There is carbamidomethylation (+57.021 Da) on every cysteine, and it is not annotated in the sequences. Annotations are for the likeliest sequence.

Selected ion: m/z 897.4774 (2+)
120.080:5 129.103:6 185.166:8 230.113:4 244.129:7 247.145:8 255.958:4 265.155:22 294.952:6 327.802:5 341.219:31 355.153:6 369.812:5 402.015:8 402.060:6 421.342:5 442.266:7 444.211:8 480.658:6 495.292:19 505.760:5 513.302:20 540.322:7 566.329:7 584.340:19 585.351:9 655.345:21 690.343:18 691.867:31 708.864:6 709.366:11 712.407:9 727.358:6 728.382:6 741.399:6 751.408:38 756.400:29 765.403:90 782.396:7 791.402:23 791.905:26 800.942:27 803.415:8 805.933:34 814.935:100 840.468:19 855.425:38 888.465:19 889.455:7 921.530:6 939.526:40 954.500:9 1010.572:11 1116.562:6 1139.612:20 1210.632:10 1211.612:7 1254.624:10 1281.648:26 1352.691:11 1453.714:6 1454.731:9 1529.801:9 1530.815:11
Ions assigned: 120.080 F immonium, 185.166 a2, 230.113 int QT, 244.129 int DK, 247.145 y2-H2O, 265.155 y2, 341.219 b3, 442.266 b4, 444.211 int AEDK, 495.292 b5-H2O, 513.302 b5, 540.322 y4, 566.329 b6-H2O, 584.340 b6, 655.345 y5, 691.867 b13(2+), 712.407 b7, 756.400 b14-H2O(2+), 765.403 b14(2+), 782.396 y14-H2O(2+), 791.402 y14(2+), 791.905 y14(2+) M+1, 805.933 b15-H2O(2+), 814.935 b15(2+), 840.468 b8, 855.425 y7, 888.465 p-H2O(2+), 921.530 b9-H2O, 939.526 b9, 954.500 y8, 1010.572 b10, 1139.612 b11, 1254.624 b12, 1281.648 y11, 1352.691 y12, 1453.714 y13, 1529.801 b14, 1530.815 b14 M+1
Candidate: LVQTAAQQVAEDKFVF, almost certain
Modified residues: none
Elemental formula: C82H128N20O25
Monoisotopic mass: 1792.9359 Da
Intensity explained: 77%
Protein match: Protein Hikeshi (HIKESHI, Q53FT3)
Species: Homo sapiens

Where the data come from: Sample source (organism): Homo sapiens. The fragments were produced by HCD.